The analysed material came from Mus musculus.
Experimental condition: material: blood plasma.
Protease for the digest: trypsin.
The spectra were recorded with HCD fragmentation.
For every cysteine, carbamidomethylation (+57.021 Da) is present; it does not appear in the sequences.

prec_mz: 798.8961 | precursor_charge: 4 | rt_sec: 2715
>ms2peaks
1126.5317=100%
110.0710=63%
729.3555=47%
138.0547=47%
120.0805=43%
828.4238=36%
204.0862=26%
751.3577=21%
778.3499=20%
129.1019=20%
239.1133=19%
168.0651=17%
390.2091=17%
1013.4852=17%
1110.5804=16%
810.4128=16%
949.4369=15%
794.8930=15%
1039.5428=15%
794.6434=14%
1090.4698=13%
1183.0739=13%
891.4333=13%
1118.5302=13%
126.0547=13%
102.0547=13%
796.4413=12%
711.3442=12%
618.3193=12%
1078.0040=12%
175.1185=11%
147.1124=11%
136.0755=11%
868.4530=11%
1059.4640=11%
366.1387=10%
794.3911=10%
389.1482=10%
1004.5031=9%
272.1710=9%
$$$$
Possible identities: no reliable match
Neutral mass: 3191.555 Da